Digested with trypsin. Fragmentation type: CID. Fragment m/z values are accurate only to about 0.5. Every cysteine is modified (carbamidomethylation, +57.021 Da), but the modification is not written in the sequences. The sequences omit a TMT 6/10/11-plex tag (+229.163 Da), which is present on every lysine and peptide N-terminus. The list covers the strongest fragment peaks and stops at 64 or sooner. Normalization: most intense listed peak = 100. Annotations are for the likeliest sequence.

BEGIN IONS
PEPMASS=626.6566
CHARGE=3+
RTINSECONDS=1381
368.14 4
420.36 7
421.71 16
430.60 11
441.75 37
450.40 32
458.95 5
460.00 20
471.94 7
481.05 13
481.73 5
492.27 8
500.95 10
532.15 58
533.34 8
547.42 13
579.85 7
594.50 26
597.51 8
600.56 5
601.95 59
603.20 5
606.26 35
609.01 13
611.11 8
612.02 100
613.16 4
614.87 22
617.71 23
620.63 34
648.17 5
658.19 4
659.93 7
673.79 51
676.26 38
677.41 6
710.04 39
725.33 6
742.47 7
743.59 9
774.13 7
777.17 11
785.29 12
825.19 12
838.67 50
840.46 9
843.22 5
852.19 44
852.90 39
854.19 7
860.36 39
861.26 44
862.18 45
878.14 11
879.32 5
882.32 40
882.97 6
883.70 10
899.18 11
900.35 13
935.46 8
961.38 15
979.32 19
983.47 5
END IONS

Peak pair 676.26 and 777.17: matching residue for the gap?
Difference 100.91, in line with threonine (T) (residue mass 101.05).

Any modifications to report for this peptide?
No, there is none to report.

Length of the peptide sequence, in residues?
The peptide has 15 residues.

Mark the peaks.
532.15 = y4, 450.40 = y8 2+, 500.95 = y9 2+, 601.95 = y11 2+, 710.04 = y13 2+, 460.00 = b2, 676.26 = b4, 777.17 = b5, 979.32 = b7, 673.79 = b11 2+, 852.19 = b14 2+, 785.29 = y7-NH3, 658.19 = b4-H2O, 961.38 = b7-H2O, 620.63 = parent-H2O 3+, 533.34 = y4 isotope, 677.41 = b4 isotope

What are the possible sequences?
1) TESETTTPGGRPPYR (99%)

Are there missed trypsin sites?
None were missed.

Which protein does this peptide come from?
Signal-induced proliferation-associated 1-like protein 3 (Sipa1l3, G3X9J0, Mus musculus), residues 1057 to 1071.

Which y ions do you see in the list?
y4, y8, y9, y11 and y13.

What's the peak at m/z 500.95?
mz=500.95; ion=y9 2+; description=the last 9 residues (TPGGRPPYR), charge 2+